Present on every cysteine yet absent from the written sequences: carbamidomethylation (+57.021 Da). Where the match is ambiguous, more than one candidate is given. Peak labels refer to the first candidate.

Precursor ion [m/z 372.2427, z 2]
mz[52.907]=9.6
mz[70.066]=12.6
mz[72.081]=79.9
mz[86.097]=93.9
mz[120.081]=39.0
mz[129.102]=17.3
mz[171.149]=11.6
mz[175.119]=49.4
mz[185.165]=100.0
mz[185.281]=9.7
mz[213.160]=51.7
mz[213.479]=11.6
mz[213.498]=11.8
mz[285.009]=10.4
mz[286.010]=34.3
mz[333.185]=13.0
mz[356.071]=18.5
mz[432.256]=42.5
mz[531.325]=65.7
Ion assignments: 175.119 [y1+], 333.185 [y3+], 432.256 [y4+], 531.325 [y5+], 213.160 [b2+], 185.165 [a2+], 72.081 [imm(V)], 86.097 [imm(L/I)]
Peptide call: VLVVSAR (prob. 0.90)
Theoretical neutral mass: 742.4701 Da | Explained intensity: 73% | Backbone bonds with an ion: 4 of 6 | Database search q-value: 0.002 | Neutral mass: 742.471 Da

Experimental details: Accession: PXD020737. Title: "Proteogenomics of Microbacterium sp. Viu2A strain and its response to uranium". Biological source: Microbacterium sp. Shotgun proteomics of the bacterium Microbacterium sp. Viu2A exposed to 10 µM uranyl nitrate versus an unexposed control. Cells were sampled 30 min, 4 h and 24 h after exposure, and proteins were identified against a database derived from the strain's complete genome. Digestion enzyme: trypsin. These spectra were measured on Q Exactive HF.